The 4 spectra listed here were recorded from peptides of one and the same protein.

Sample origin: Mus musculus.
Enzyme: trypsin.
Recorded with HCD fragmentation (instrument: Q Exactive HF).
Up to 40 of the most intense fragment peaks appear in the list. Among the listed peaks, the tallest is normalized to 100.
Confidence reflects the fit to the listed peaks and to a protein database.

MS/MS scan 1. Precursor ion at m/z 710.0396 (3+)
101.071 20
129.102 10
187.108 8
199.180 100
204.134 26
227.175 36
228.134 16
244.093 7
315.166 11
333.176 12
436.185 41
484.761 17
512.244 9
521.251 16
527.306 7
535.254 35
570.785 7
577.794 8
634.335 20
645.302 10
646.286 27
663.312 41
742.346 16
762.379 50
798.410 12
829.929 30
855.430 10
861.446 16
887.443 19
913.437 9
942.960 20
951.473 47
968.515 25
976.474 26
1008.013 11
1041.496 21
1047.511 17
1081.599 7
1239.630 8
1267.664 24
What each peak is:
204.134	y2+ +GK
333.176	y3+ +E
436.185	y4+ +C
535.254	y5+ +V
663.312	y6+ +Q
762.379	y7+ +V
861.446	y8+ +V
976.474	y9+ +D
1047.511	y10+ +A
829.929	y15++
887.443	y16++ +D
951.473	y17++ +Q
1008.013	y18++ +L
227.175	b2+ +LL
968.515	b8+
484.761	b8++
1081.599	b9+ +L
1267.664	b11+ +AD
634.335	b11++
129.102	y1-H2O+
187.108	y2-NH3+
315.166	y3-H2O+
645.302	y6-H2O+
646.286	y6-NH3+
942.960	y17-NH3++
199.180	a2+
228.134	int. VQ
244.093	int. QD
101.071	Q immonium
Proposed sequence: LLQDVRQDLADVVQVCEGK, probability 99%

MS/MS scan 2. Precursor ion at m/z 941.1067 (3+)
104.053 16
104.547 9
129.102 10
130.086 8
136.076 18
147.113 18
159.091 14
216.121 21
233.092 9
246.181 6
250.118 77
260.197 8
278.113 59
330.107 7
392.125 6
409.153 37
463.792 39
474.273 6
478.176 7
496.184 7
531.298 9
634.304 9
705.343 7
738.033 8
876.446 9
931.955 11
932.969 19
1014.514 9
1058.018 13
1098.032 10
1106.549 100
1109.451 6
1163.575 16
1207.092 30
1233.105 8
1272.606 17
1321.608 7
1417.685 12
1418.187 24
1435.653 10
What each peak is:
147.113	y1+ +K
246.181	y2+ +V
474.273	y4+ +PM
531.298	y5+ +G
634.304	y6+ +C
705.343	y7+ +A
932.969	y17++
1014.514	y18++ +Y
1058.018	y19++ +S
1106.549	y20++ +P
1163.575	y21++ +N
1207.092	y22++ +S
1272.606	y23++ +M
278.113	b2+ +NY
409.153	b3+ +M
496.184	b4+ +S
129.102	y1-H2O+
130.086	y1-NH3+
1098.032	y20-NH3++
392.125	b3-NH3+
478.176	b4-H2O+
250.118	a2+
104.053	M immonium
136.076	Y immonium
Proposed sequence: NYMSNPSYNYEIVNRASLACGPMVK, probability 99%

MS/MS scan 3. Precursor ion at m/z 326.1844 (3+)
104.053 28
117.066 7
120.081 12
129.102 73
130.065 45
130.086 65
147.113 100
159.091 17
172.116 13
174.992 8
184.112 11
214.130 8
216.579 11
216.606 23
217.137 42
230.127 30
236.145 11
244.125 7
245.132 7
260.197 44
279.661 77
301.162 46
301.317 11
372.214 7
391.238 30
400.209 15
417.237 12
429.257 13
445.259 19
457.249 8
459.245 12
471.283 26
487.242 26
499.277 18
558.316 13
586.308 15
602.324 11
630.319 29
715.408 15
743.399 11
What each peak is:
147.113	y1+ +K
260.197	y2+ +L
391.238	y3+ +M
445.259	y7++
301.162	b3+ +SGR
487.242	b4+ +W
244.125	b4++
586.308	b5+ +V
129.102	y1-H2O+
130.086	y1-NH3+
117.066	a2+
459.245	a4+
558.316	a5+
214.130	int. GR
217.137	int. ML-CO
245.132	int. ML
400.209	int. GRW
499.277	int. GRWV
104.053	M immonium
159.091	W immonium
Proposed sequence: SGRWVMLK, probability 99%

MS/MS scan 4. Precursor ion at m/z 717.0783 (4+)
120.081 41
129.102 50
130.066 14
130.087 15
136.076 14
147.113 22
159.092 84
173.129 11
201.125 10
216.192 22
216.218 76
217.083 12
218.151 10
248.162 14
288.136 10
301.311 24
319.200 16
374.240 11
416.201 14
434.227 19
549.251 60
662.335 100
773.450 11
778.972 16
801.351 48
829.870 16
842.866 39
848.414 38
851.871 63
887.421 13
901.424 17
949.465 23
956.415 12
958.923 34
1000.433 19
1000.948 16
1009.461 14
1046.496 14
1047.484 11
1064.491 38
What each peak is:
147.113	y1+ +K
218.151	y2+ +A
319.200	y3+ +T
434.227	y4+ +D
549.251	y5+ +D
662.335	y6+ +L
848.414	y7+ +W
949.465	y8+ +T
1064.491	y9+ +D
956.415	b8+
801.351	b14++
851.871	b15++ +T
901.424	b16++ +V
958.923	b17++ +D
1009.461	b18++ +T
129.102	y1-H2O+
130.087	y1-NH3+
201.125	y2-NH3+
416.201	y7-NH3++
1046.496	y9-H2O+
1047.484	y9-NH3+
842.866	b15-H2O++
1000.433	b18-H2O++
1000.948	b18-NH3++
217.083	int. ES
288.136	int. TW
120.081	F immonium
136.076	Y immonium
159.092	W immonium
Proposed sequence: KYEFGESDLRSACDTVDTWLDDTAK, probability 99%

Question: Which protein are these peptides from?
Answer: Cytoplasmic dynein 1 heavy chain 1 (Dync1h1, Q9JHU4).